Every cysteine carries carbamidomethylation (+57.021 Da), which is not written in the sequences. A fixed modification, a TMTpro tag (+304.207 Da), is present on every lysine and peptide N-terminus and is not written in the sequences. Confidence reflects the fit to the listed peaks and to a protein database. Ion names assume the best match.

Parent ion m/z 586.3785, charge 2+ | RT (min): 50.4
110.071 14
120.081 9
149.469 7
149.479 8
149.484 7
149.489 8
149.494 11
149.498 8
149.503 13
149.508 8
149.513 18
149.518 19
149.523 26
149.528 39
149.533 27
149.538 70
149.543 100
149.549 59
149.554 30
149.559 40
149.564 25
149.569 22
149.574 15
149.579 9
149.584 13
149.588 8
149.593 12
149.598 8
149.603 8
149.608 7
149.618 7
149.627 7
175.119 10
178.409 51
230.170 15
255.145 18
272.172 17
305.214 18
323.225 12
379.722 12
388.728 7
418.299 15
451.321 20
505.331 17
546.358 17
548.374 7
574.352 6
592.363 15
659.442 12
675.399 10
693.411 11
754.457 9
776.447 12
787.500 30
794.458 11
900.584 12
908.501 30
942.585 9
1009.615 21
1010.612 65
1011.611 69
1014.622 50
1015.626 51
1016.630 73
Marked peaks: y1 = 175.119, y2 = 272.172, y6 = 754.457, b1 = 418.299, b2 = 546.358, b3 = 659.442, b4 = 787.500, b5 = 900.584, y2-17 = 255.145, cleaved tag = 305.214
Likeliest peptide: LQLQIPR (prob. 0.75)
Neutral mass: 1170.742 Da

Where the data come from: The biological source of the sample is Homo sapiens. Conditions of this sample: strain: HCT116; material: cell lysate; extract: soluble fraction after 48-58 °C heat gradient; multiplexed treatments: water control, O-acetyl-ADP-ribose, ADP-ribose, nicotinamide, NAD, AMP (1 mM each). Protein digestion was performed with trypsin. Which instrument and fragmentation? Orbitrap Fusion Lumos and HCD.